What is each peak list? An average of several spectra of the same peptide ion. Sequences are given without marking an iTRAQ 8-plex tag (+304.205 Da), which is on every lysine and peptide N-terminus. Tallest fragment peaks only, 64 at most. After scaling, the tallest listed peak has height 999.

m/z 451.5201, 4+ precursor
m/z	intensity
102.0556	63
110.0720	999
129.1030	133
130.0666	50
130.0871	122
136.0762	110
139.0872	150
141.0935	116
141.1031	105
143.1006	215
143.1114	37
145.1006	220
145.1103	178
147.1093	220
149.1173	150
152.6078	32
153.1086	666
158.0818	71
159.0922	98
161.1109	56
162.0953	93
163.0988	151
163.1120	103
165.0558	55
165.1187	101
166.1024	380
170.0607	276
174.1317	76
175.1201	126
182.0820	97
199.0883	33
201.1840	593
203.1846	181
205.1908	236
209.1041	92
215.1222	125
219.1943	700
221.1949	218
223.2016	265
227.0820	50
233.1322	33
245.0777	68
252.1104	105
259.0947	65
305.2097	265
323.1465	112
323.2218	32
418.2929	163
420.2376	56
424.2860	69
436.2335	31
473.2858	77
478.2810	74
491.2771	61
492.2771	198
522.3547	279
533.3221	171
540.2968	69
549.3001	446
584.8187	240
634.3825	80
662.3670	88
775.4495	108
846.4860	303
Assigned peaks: 522.3547 is y2 +AK, 418.2929 is b1 +L, 533.3221 is b2 +D, 662.3670 is b3 +E, 775.4495 is b4 +L, 846.4860 is b5 +A, 492.2771 is b6^2+ +H, 549.3001 is b7^2+ +N, 584.8187 is b8^2+ +A, 540.2968 is b7-H2O^2+, 323.1465 is internal AHN, 436.2335 is internal LAHN, 102.0556 is immonium E, 110.0720 is immonium H, 305.2097 is cleaved tag
Best candidate: LDELAHNALAK [99%]
PTMs: only the fixed ones | Chemical formula: C66[13C]14H135N21[15N]2O23 | Matched intensity: 32% | Order not shown by the fragments: A10-K11

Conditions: The sample is from Escherichia coli. The data were collected using HCD fragmentation.